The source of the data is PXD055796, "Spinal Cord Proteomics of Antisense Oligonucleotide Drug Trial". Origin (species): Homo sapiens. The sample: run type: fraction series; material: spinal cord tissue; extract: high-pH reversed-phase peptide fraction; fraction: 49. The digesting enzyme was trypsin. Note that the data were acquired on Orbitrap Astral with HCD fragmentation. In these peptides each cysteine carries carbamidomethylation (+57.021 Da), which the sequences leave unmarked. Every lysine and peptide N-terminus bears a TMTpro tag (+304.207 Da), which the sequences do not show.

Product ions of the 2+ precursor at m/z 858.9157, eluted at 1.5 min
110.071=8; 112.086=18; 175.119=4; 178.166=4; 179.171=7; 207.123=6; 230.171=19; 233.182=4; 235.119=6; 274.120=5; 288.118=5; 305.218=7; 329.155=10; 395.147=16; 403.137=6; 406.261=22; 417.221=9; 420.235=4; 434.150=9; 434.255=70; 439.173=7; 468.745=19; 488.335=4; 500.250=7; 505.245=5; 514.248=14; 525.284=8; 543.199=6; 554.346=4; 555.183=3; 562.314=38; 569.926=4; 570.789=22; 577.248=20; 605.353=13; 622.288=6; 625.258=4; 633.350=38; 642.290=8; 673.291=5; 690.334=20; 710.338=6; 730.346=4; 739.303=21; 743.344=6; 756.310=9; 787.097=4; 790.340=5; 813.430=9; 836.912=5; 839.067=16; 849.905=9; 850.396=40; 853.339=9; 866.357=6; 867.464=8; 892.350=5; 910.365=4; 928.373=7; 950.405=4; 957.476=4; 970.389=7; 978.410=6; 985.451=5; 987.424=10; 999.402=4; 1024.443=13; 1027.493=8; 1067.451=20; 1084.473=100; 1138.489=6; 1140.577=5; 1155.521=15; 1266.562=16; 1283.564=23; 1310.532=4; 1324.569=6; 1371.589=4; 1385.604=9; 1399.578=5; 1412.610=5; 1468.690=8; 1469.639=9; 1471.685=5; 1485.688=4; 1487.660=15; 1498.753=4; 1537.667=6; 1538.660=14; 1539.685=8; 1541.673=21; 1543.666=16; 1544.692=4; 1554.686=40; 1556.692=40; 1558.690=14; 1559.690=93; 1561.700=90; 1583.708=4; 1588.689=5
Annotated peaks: 175.119 is y1; 417.221 is y4; 577.248 is y5; 690.334 is y6; 987.424 is y8; 1084.473 is y9; 1155.521 is y10; 1283.564 is y11; 642.290 is y11 2+; 434.255 is b1; 562.314 is b2; 633.350 is b3; 867.464 is b5; 1027.493 is b6; 514.248 is b6 2+; 1140.577 is b7; 570.789 is b7 2+; 1485.688 is b10; 743.344 is b10 2+; 329.155 is y3-NH3; 970.389 is y8-NH3; 1067.451 is y9-NH3; 1138.489 is y10-NH3; 1266.562 is y11-NH3; 505.245 is b6-H2O 2+; 406.261 is a1; 605.353 is a3; 849.905 is prec-H2O 2+; 850.396 is prec-NH3 2+; 207.123 is internal-PH-CO; 235.119 is internal-PH; 274.120 is internal-CI; 395.147 is internal-PHC; 403.137 is internal-CANG; 434.150 is internal-CIC; 739.303 is internal-PHCICA; 110.071 is imm(H); 112.086 is imm(R-NH3)
Top hit: EQAPHCICANGR
Assignment confidence: very strong, 99%
Close rivals: -
Modified residues: only the fixed ones
Error: +0.7 ppm
Bonds covered: 10 of 11
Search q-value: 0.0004
Measured neutral mass: 1715.817 Da